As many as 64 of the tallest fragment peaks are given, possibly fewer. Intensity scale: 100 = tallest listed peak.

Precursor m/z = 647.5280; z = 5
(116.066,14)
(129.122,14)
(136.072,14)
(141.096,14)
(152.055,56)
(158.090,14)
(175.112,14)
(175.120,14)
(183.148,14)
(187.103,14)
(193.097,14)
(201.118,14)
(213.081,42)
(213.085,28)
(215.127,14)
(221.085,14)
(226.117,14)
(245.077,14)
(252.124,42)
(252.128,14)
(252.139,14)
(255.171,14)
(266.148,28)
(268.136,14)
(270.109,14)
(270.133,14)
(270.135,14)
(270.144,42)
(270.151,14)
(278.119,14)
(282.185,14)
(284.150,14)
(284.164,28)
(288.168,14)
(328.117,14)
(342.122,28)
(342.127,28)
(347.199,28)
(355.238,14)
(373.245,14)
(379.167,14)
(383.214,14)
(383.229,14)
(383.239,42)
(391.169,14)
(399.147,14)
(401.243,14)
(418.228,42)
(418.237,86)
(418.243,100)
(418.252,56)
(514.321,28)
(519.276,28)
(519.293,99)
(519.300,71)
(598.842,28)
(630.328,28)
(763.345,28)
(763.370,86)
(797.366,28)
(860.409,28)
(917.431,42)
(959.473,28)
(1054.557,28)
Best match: VSTLIGYGSPNKADSHDVHGAPLGPDETAATR
Estimated probability: 90%
PTMs: none; Error: +8.9 ppm; Intensity explained: 33%; Bond coverage: 9 of 31; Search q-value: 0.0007; Order not fixed by the main ion series: V1-L4, G6-L23, D26-E27, A30-T31
Ions assigned:
y1-NH3	158.090
y1	175.120
int. GPD	270.109
b3-H2O	270.144
int. APL	282.185
y3	347.199
a4	373.245
b4-H2O	383.229
b4	401.243
y4	418.243
b5	514.321
y5	519.293
y6-H2O	630.328
y7	763.370
y8	860.409
y9	917.431

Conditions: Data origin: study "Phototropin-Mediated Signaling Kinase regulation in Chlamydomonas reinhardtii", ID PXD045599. The sample is from Chlamydomonas reinhardtii. Digestion enzyme: trypsin. For these measurements the instrument was TripleTOF 5600.